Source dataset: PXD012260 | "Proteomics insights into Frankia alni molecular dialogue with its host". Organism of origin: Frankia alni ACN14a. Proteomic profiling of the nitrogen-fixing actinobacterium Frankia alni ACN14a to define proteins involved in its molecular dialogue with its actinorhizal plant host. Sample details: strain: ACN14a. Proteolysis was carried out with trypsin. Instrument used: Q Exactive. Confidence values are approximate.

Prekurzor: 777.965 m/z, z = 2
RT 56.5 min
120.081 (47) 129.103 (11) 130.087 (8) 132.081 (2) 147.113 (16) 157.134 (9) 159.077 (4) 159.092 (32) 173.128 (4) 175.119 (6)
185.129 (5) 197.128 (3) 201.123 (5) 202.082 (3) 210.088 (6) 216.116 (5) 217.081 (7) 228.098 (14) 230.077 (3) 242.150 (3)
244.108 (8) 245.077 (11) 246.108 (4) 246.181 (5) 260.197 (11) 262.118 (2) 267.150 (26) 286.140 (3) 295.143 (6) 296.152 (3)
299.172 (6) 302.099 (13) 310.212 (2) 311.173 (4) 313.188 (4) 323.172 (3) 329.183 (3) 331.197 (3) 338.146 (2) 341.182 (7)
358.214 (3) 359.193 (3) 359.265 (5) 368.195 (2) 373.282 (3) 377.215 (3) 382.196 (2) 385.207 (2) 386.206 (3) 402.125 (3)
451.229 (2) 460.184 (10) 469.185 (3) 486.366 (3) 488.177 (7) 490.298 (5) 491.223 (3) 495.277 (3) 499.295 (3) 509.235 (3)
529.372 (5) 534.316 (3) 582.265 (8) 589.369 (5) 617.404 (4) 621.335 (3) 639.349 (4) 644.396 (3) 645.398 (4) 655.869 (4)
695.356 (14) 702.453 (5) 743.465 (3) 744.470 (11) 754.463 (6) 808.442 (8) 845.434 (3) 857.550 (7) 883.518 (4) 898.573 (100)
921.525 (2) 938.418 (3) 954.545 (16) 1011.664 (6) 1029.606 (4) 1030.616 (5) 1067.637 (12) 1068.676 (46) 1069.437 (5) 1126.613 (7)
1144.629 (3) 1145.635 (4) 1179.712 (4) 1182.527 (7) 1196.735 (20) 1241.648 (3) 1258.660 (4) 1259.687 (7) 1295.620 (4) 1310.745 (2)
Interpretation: GTSLQGLPVIVLTTR, probability 0.99
Matched intensity: 34%; Bonds covered: 11 of 14; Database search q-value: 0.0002; Protein: Nitroreductase (FRAAL1613, Q0RQA8); Residues: 30-44; Measured neutral mass: 1553.915 Da; Order not fixed by the main ion series: G1-T2, P8-V9
Fragment annotation: y1 = 175.119 | y3 = 377.215 | y4 = 490.298 | y5 = 589.369 | y6 = 702.453 | y8 = 898.573 | y9 = 1011.664 | y10 = 1068.676 | y11 = 1196.735 | b2 = 159.077 | b3 = 246.108 | b4 = 359.193 | y11-NH3 = 1179.712 | b3-H2O = 228.098 | b4-H2O = 341.182 | b7-H2O = 639.349 | a4 = 331.197 | LQG internal = 299.172 | LPV internal = 310.212 | SLQ-H2O internal = 311.173 | SLQ internal = 329.183 | SLQG internal = 386.206
Apparently also in the isolation window: FFNDGDIVDGIIVK/2 at m/z 776.41, with y1 = 147.113 | y2 = 246.181 | b2 = 295.143 | y3 = 359.265 | y5 = 529.372 | y6 = 644.396 | y7 = 743.465